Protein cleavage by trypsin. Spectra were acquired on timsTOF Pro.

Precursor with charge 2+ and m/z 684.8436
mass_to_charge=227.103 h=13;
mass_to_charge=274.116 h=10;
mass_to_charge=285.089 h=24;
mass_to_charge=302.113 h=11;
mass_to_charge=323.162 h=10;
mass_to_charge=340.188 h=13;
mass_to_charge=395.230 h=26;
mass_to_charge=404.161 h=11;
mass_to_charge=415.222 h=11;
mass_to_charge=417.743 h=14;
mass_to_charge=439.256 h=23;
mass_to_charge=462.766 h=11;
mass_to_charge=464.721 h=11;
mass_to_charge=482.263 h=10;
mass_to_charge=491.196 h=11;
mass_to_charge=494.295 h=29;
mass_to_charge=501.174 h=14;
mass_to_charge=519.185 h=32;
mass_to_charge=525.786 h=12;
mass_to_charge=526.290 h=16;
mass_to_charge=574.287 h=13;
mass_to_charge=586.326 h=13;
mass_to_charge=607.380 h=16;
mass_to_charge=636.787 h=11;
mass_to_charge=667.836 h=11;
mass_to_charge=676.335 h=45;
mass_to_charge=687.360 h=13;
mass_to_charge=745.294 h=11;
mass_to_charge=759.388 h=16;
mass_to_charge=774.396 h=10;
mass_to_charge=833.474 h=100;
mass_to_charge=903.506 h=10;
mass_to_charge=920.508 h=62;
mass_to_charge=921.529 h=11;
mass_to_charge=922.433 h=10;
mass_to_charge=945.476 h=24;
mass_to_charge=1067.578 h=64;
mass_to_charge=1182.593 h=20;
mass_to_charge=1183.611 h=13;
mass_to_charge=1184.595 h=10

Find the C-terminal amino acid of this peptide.
Lysine, K.

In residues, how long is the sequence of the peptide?
Its length is 11 residues.

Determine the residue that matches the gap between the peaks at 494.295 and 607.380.
The gap is 113.085, which matches leucine or isoleucine (L/I), residue mass 113.084.

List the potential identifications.
WDFSPELVFTK, secure, 99%

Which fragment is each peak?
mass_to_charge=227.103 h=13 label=PE internal;
mass_to_charge=274.116 h=10 label=a2;
mass_to_charge=285.089 h=24 label=?;
mass_to_charge=302.113 h=11 label=b2;
mass_to_charge=323.162 h=10 label=?;
mass_to_charge=340.188 h=13 label=PEL internal;
mass_to_charge=395.230 h=26 label=y3;
mass_to_charge=404.161 h=11 label=?;
mass_to_charge=415.222 h=11 label=?;
mass_to_charge=417.743 h=14 label=?;
mass_to_charge=439.256 h=23 label=PELV internal;
mass_to_charge=462.766 h=11 label=?;
mass_to_charge=464.721 h=11 label=?;
mass_to_charge=482.263 h=10 label=?;
mass_to_charge=491.196 h=11 label=?;
mass_to_charge=494.295 h=29 label=y4;
mass_to_charge=501.174 h=14 label=?;
mass_to_charge=519.185 h=32 label=?;
mass_to_charge=525.786 h=12 label=?;
mass_to_charge=526.290 h=16 label=?;
mass_to_charge=574.287 h=13 label=?;
mass_to_charge=586.326 h=13 label=PELVF internal;
mass_to_charge=607.380 h=16 label=y5;
mass_to_charge=636.787 h=11 label=?;
mass_to_charge=667.836 h=11 label=?;
mass_to_charge=676.335 h=45 label=precursor-17(2+);
mass_to_charge=687.360 h=13 label=?;
mass_to_charge=745.294 h=11 label=?;
mass_to_charge=759.388 h=16 label=?;
mass_to_charge=774.396 h=10 label=?;
mass_to_charge=833.474 h=100 label=y7;
mass_to_charge=903.506 h=10 label=?;
mass_to_charge=920.508 h=62 label=y8;
mass_to_charge=921.529 h=11 label=?;
mass_to_charge=922.433 h=10 label=?;
mass_to_charge=945.476 h=24 label=?;
mass_to_charge=1067.578 h=64 label=y9;
mass_to_charge=1182.593 h=20 label=y10;
mass_to_charge=1183.611 h=13 label=?;
mass_to_charge=1184.595 h=10 label=?

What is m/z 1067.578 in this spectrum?
The signal at m/z 1067.578 corresponds to y9, namely the last 9 residues (FSPELVFTK), charge 1+.

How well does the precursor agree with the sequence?
The expected m/z is 684.8454, making the error -2.6 ppm.

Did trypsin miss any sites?
None were missed.

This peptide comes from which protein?
AAA+ ATPase domain-containing protein (VCS650_LOCUS22437, A0A814S9I0, Adineta steineri), residues 420 to 430 (other genes whose proteins hold it: 6).